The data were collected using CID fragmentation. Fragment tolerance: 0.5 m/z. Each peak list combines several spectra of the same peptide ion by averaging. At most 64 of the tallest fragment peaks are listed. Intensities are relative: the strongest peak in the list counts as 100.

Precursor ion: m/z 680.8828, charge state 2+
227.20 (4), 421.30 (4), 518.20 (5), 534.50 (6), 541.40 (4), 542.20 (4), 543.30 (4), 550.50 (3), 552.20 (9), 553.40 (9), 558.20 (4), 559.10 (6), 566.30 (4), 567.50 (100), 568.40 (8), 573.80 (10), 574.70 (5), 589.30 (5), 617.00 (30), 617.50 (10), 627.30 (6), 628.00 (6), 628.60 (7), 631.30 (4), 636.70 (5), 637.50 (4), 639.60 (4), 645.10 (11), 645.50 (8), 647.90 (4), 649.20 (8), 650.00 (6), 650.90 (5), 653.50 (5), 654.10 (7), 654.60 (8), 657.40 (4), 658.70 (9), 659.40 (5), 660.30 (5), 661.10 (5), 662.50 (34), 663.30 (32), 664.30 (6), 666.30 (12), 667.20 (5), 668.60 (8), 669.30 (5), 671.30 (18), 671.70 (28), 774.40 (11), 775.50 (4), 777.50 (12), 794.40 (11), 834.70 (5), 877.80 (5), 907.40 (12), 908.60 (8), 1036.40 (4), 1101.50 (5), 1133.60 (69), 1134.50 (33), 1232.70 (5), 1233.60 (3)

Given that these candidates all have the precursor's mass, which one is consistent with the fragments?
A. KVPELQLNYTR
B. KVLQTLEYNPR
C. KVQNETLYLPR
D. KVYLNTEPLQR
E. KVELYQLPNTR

Option A.

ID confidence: 99%
Peak annotations: 421.30 is y3-H2O, 553.40 is y4, 567.50 is y9++ or b5, 617.00 is y10++, 666.30 is y5, 667.20 is y5 13C, 671.70 is precursor-H2O++, 777.50 is y6-NH3, 794.40 is y6, 907.40 is y7, 908.60 is y7 13C, 1036.40 is y8, 1133.60 is y9, 1134.50 is y9 13C, 1232.70 is y10, 1233.60 is y10 13C